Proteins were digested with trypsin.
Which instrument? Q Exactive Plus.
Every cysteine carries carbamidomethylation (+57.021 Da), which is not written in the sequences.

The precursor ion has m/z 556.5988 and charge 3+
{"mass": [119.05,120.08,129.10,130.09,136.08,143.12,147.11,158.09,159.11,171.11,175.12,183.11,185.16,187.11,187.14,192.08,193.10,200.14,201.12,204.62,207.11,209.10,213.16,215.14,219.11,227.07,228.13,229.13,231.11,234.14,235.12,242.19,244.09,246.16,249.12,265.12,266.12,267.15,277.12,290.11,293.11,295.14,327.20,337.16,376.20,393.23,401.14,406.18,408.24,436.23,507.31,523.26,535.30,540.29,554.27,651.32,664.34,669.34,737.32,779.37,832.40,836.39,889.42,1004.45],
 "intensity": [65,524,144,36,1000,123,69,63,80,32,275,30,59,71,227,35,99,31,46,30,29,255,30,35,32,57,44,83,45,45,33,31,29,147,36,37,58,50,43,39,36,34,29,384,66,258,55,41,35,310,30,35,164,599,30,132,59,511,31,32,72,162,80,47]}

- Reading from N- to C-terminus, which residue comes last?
  The residue is arginine (R).

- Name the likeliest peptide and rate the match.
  {"AHQVVEDGYEFFAR": 0.99}

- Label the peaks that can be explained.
  175.12 [y1]; 246.16 [y2]; 393.23 [y3]; 540.29 [y4]; 669.34 [y5]; 832.40 [y6]; 889.42 [y7]; 1004.45 [y8]; 209.10 [b2]; 337.16 [b3]; 436.23 [b4]; 535.30 [b5]; 664.34 [b6]; 779.37 [b7]; 836.39 [b8]; 158.09 [y1-NH3]; 229.13 [y2-NH3]; 376.20 [y3-NH3]; 523.26 [y4-NH3]; 651.32 [y5-H2O]; 408.24 [a4]; 507.31 [a5]; 200.14 [internal QV-CO]; 219.11 [internal FA]; 228.13 [internal QV]; 249.12 [internal EF-CO]; 265.12 [internal YE-CO]; 266.12 [internal HQ]; 267.15 [internal FF-CO]; 277.12 [internal EF]; 293.11 [internal YE]; 295.14 [internal FF]; 327.20 [internal QVV]; 120.08 [Imm-F]; 136.08 [Imm-Y]